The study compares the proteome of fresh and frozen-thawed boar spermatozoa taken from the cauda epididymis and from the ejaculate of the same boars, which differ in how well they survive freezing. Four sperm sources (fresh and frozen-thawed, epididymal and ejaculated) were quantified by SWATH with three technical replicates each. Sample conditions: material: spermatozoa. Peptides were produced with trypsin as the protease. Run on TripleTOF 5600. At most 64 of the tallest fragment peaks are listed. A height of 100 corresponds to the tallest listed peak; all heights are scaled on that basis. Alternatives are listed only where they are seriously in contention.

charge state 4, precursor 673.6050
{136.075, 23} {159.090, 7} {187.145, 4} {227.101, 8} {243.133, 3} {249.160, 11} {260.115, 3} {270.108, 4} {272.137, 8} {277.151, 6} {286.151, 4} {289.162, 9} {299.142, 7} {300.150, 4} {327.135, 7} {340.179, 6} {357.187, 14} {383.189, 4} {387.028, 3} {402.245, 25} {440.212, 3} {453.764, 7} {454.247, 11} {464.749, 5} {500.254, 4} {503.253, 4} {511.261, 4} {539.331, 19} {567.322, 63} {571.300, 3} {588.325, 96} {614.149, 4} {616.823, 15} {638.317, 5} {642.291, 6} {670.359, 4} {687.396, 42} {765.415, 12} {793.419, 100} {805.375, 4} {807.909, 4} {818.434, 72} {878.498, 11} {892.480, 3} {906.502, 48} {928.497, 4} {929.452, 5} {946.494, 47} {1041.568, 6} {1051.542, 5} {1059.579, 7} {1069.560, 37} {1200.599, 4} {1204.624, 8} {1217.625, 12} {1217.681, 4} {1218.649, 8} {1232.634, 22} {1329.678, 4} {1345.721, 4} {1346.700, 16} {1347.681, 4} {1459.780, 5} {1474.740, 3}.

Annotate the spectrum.
793.419 b7 | 588.325 y4 | 818.434 y6 | 567.322 b5 | 906.502 b8 | 946.494 y7 | 687.396 y5 | 1069.560 b9 | 402.245 y3 | 136.075 imm. Y | 1232.634 b10 | 539.331 a5 | 1346.700 y11 | 616.823 b10^2 | 357.187 b3 | 1217.625 y10 | 454.247 b4 | 289.162 y2 | 227.101 int EP | 272.137 y2-NH3 | 159.090 imm. W | 453.764 b8^2 | 327.135 int YY | 1059.579 y8 | 1041.568 a9 | 929.452 y7-NH3 | 1459.780 y12 | 1051.542 b9-H2O | 503.253 int PEIY | 1329.678 y11-NH3 | 1345.721 b11 | 928.497 b16-H2O^2 | 807.909 b14-H2O^2 | 1200.599 y10-NH3 | 286.151 y4-NH3^2 | 670.359 y5-NH3 | 1474.740 b12 | 571.300 y4-NH3 | 243.133 int EI

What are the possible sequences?
RAEPLPEIYYIEGTLQMVWINR, 99%

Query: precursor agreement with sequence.
theoretical_mz=673.6045; error=+0.7 ppm.